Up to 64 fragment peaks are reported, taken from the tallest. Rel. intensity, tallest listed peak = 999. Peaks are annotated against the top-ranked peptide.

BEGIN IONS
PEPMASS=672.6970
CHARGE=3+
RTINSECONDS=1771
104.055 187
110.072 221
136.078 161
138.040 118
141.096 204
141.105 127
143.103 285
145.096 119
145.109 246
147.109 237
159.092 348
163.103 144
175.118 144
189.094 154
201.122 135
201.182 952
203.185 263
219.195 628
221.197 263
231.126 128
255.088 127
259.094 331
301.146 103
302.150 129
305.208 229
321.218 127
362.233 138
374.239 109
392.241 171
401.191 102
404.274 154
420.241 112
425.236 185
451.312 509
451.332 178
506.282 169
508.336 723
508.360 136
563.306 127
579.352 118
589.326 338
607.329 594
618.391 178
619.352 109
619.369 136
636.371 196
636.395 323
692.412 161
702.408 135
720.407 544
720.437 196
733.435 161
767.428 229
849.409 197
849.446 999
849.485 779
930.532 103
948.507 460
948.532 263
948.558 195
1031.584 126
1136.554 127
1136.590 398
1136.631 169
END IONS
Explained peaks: 849.446 b6 | 508.336 y2 | 607.329 b4 | 720.407 b5 | 451.312 y1 | 1136.590 b9 | 589.326 b4-H2O | 636.395 y3 | 948.532 b7 | 767.428 y4 | 305.208 whole tag | 104.055 immonium M | 392.241 b1 | 506.282 b3 | 619.369 y3-NH3 | 702.408 b5-H2O | 302.150 internal-MGL | 930.532 b7-H2O
Best candidate: [iTRAQ8plex]-SGGTIEVMGLMQGK[iTRAQ8plex] - 99%
Theoretical neutral mass: 2015.1005 Da
Error: -15.5 ppm
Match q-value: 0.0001
Stretches of unproven order: M8-G9

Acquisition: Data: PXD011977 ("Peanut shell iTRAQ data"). organism=Arachis hypogaea. Recorded for this sample: run type: fraction series; material: shell; extract: high-pH reversed-phase peptide fraction; itraq channels: mixed treatment conditions. enzyme=trypsin. Tandem mass spectra were obtained on TripleTOF 5600.